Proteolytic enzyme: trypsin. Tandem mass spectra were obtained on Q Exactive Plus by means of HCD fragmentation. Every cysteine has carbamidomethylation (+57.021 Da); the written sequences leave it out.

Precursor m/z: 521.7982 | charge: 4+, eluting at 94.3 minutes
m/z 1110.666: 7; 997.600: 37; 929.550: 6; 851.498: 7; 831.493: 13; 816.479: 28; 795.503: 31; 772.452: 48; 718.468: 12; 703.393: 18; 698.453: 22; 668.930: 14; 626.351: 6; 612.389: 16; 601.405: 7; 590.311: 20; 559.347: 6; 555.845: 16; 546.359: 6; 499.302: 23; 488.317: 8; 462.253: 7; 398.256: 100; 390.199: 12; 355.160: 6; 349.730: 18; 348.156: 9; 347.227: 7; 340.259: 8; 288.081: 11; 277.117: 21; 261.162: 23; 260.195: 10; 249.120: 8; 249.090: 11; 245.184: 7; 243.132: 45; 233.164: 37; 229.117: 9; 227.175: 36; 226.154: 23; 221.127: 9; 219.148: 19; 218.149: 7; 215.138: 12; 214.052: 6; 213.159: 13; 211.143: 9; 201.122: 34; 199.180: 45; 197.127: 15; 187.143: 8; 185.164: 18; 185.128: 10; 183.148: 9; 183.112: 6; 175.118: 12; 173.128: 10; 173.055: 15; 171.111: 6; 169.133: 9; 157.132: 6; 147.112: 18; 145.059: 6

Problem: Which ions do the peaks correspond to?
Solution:
m/z 145.059: a2
m/z 147.112: y1
m/z 173.055: b2
m/z 201.122: y2-NH3
m/z 218.149: y2
m/z 288.081: b3
m/z 340.259: internal LIL
m/z 348.156: internal TM[Oxidation]V
m/z 499.302: y9 2+
m/z 546.359: y5
m/z 555.845: y10 2+
m/z 612.389: y11 2+
m/z 626.351: internal PEKSLA
m/z 668.930: y12 2+
m/z 718.468: y13 2+
m/z 772.452: y7
m/z 997.600: y9

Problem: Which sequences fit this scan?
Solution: GDDITM[Oxidation]VLILPKPEKSLAK (prob. 99%)

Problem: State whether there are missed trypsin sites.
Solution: 1 altogether: after K15.

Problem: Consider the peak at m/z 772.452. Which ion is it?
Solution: m/z 772.452 represents y7, namely the last 7 residues (PEKSLAK), charge 1+.